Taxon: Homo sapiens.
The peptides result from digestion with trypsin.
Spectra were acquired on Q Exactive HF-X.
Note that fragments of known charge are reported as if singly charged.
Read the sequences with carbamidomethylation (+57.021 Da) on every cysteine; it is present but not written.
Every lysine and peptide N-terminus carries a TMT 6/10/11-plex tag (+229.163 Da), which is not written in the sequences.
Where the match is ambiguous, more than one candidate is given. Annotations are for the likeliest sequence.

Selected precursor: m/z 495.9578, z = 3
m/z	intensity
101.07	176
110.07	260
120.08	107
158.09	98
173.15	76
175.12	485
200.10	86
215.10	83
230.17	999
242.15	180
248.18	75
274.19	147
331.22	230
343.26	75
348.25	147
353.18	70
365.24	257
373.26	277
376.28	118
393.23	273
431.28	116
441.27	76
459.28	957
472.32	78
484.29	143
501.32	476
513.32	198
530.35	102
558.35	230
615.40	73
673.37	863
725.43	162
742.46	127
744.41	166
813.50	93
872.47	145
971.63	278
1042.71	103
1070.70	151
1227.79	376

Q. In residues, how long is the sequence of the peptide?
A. A total of 11 residues.

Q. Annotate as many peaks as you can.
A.
Imm-Q	101.07
y1-17	158.09
y1	175.12
int. AQ	200.10
int. VD	215.10
cleaved tag	230.17
int. QL	242.15
y2	274.19
b1	331.22
y3	373.26
a2	431.28
b2-18	441.27
b2	459.28
y4-17	484.29
y4	501.32
a3	530.35
b3	558.35
b4	673.37
y6-17	725.43
y6	742.46
b5	744.41
y7	813.50
b6	872.47

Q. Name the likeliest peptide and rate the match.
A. TQVDAQLQVVR (99%)

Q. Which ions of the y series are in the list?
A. y1, y2, y3, y4, y6 and y7.